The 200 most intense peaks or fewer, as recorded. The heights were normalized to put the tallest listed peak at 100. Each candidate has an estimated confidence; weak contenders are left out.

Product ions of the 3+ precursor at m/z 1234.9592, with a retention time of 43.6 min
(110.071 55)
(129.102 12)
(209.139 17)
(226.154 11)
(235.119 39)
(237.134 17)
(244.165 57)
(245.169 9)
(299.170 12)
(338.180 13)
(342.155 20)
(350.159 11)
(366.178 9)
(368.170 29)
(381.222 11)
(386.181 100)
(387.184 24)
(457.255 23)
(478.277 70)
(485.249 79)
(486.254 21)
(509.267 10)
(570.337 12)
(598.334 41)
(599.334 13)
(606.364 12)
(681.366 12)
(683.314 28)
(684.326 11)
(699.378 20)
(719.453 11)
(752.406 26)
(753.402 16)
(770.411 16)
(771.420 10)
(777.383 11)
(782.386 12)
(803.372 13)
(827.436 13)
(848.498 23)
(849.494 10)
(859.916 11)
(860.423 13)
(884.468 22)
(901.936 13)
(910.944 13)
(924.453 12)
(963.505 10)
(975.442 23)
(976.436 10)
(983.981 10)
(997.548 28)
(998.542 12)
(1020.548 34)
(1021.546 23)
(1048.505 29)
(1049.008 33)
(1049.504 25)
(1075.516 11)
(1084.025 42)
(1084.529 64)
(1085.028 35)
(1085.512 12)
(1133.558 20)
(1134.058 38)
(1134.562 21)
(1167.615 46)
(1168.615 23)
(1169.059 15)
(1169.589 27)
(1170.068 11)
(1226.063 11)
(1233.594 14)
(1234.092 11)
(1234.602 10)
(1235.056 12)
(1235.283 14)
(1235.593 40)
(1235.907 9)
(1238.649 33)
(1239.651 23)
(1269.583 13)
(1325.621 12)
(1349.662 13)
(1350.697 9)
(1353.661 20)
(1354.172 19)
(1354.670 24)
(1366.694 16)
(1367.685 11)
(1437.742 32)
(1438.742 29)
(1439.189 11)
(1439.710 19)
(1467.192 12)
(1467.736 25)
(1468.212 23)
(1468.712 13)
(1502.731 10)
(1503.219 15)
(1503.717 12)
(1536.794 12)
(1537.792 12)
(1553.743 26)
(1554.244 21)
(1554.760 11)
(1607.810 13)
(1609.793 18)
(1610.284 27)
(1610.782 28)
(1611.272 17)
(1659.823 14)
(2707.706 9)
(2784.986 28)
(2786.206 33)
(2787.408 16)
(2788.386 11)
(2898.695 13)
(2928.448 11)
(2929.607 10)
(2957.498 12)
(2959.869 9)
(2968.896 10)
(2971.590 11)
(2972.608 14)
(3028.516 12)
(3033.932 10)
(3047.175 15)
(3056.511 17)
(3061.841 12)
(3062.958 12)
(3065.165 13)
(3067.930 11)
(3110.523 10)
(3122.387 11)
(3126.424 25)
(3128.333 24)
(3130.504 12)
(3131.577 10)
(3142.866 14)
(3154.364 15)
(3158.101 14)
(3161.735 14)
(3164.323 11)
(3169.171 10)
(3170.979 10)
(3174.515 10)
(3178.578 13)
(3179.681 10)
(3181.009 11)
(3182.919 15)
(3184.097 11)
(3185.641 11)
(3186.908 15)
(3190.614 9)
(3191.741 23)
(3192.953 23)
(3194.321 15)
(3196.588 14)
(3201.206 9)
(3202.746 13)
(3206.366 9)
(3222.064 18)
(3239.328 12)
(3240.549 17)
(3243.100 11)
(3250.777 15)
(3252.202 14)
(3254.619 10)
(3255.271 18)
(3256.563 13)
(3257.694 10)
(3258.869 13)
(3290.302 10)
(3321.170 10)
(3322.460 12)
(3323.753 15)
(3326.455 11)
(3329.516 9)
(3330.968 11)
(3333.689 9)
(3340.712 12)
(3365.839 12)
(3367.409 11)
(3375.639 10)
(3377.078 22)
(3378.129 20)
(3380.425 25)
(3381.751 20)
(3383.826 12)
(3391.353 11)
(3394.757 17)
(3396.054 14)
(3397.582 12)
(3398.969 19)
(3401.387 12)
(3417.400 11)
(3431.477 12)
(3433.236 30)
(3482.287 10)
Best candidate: FTHVLTAGGIGPTHDDVTFEAVAQAFGDELKPHPK
Estimated probability: 99%
Modifications: none
Molecular formula: C168H252N44O51
Calculated mass: 3701.8478 Da
Error: +2.1 ppm
Taxon: Homo sapiens
Precursor neutral mass: 3701.856 Da
Explained peaks: 110.071 = immonium H; 129.102 = y1-H2O; 209.139 = int HV-CO; 226.154 = y2-H2O; 235.119 = int PH; 237.134 = int HV; 244.165 = y2; 245.169 = y2 13C; 299.170 = int VAQ; 338.180 = int THV; 368.170 = b3-H2O; 381.222 = y3; 386.181 = b3; 387.184 = b3 13C; 457.255 = a4; 478.277 = y4; 485.249 = b4; 486.254 = int DELK; 570.337 = a5; 598.334 = b5; 599.334 = b5 13C; 606.364 = y5; 681.366 = b6-H2O; 699.378 = b6; 719.453 = y6; 752.406 = b7-H2O; 770.411 = b7; 771.420 = b7 13C; 827.436 = b8; 848.498 = y7; 849.494 = y7 13C; 859.916 = b17(2+); 860.423 = b17(2+) 13C; 884.468 = b9; 983.981 = b19(2+); 997.548 = b10; 1020.548 = y9; 1021.546 = y9 13C; 1048.505 = b20(2+); 1049.008 = b20(2+) 13C; 1049.504 = b20(2+) 13C2; 1084.025 = b21(2+); 1084.529 = b21(2+) 13C; 1085.028 = b21(2+) 13C2; 1133.558 = b22(2+); 1134.058 = b22(2+) 13C; 1134.562 = b22(2+) 13C2; 1167.615 = y10; 1168.615 = y10 13C; 1169.059 = b23(2+); 1238.649 = y11; 1239.651 = y11 13C; 1349.662 = y12-NH3; 1353.661 = y25(2+); 1354.172 = y25(2+) 13C; 1354.670 = y25(2+) 13C2; 1366.694 = y12; 1437.742 = y13; 1438.742 = y13 13C; 1502.731 = y29(2+); 1536.794 = y14; 1537.792 = y14 13C; 1609.793 = y31(2+); 1610.284 = y31(2+) 13C; 1610.782 = y31(2+) 13C2; 1611.272 = y31(2+) 13C3

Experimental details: The sample under study is from Homo sapiens. Experimental condition: run type: fraction series; strain: MHCC97H; material: cells; health: hepatocellular carcinoma; method: Q Exactive, data-dependent LC-MS/MS. The spectra were recorded with HCD fragmentation.